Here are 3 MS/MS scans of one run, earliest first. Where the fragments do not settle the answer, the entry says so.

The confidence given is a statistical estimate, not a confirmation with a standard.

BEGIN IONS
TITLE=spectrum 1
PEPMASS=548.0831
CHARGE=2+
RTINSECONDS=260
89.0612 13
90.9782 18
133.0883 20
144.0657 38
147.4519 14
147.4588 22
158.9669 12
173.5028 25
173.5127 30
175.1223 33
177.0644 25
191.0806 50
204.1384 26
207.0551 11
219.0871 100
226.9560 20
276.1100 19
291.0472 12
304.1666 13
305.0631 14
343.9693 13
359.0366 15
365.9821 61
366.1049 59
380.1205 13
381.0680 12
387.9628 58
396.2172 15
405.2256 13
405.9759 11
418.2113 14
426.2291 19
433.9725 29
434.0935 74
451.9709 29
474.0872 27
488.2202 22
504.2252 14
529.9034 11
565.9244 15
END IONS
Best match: no reliable match
Neutral mass: 1094.152 Da

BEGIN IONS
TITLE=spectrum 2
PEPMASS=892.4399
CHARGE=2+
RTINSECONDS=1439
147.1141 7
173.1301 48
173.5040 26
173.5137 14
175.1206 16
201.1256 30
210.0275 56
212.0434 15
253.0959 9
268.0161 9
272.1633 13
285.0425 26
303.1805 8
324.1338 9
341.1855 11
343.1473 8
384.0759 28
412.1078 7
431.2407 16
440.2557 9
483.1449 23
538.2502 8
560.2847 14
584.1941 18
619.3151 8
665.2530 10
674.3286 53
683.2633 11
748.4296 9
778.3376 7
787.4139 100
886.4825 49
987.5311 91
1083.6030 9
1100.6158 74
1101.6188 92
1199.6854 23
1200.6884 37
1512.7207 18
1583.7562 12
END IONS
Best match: no peptide assigned
Neutral mass: 1782.865 Da

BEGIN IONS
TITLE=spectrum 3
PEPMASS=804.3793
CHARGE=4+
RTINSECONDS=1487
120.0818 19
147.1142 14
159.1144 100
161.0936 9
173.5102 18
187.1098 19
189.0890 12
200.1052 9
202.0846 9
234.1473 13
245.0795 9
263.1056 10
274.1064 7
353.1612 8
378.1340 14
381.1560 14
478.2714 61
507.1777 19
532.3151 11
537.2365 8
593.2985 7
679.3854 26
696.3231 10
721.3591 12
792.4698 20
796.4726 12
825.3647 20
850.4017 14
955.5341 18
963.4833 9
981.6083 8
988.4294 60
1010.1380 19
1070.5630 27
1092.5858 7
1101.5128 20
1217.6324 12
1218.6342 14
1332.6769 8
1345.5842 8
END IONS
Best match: unidentified
Neutral mass: 3213.488 Da

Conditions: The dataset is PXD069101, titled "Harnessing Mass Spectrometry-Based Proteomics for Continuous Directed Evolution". Organism: Saccharomyces cerevisiae. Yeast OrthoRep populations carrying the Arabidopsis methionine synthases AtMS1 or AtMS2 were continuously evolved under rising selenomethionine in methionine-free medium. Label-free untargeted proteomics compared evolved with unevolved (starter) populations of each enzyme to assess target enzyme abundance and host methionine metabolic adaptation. Recorded for this sample: method: nano C18 LC, Orbitrap Fusion DDA, label-free. Proteolysis was carried out with trypsin. Fragmentation = HCD.